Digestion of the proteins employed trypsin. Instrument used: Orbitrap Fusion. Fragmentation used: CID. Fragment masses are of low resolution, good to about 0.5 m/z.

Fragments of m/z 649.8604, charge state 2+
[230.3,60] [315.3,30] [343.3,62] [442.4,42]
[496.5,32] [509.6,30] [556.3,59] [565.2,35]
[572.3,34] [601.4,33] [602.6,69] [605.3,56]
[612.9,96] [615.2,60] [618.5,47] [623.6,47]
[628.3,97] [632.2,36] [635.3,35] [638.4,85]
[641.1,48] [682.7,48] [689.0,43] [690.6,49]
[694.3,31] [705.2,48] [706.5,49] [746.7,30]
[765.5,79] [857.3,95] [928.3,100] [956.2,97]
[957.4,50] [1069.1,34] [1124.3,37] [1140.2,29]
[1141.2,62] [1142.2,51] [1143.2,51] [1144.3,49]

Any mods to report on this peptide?
Yes, the peptide bears a TMT 6/10/11-plex tag on the N-terminus and carbamidomethylation on C4.

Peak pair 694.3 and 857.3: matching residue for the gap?
The spacing of 163.0 matches tyrosine (Y), whose residue mass is 163.1.

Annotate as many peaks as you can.
b5 928.3
y7 956.2
y6 857.3
b4 765.5
b1 343.3
b3 605.3
y7+i 957.4
precursor-H2O^2 641.1
b2 442.4
y5 694.3
a1 315.3

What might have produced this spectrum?
(tmt)-LVYC(cam)YPVR [firm, 99%]

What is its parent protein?
mRNA (2'-O-methyladenosine-N(6)-)-methyltransferase (PCIF1, Q9H4Z3), residues 401 to 408.